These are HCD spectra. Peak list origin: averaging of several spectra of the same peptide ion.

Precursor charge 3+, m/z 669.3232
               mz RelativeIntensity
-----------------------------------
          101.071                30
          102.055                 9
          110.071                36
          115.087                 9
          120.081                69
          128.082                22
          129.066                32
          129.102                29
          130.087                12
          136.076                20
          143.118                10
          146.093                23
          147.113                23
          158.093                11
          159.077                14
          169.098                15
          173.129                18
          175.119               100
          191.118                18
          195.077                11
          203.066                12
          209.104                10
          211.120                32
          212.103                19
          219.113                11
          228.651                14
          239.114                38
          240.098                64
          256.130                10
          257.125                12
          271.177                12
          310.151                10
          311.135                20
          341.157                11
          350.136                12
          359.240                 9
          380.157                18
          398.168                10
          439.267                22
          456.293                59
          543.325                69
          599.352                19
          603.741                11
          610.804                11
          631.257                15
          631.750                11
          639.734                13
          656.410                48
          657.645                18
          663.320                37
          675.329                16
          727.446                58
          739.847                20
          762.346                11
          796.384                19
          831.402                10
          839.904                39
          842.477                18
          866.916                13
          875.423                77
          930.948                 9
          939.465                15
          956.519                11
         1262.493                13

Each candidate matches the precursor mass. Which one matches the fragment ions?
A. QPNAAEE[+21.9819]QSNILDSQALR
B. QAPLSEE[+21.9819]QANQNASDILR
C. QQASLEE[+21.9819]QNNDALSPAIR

Answer: C

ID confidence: very high
Assigned peaks:
- 101.071: a1+
- 102.055: immonium E
- 158.093: y1-NH3+
- 159.077: int(AS)
- 169.098: int(PA)
- 175.119: y1+
- 228.651: y4++
- 239.114: b2-H2O+
- 240.098: b2-NH3+
- 256.130: int(SPA)
- 257.125: b2+
- 271.177: y2-NH3+
- 310.151: b3-H2O+
- 311.135: b3-NH3+
- 359.240: y3+
- 398.168: b4-NH3+
- 439.267: y4-NH3+
- 456.293: y4+
- 543.325: y5+
- 656.410: y6+
- 663.320: parent-H2O+++
- 675.329: y12++
- 727.446: y7+
- 739.847: y13++
- 796.384: y14++
- 839.904: y15++
- 842.477: y8+
- 866.916: y16-NH3++
- 875.423: y16++
- 930.948: y17-NH3++
- 956.519: y9+
- 1262.493: b11-NH3+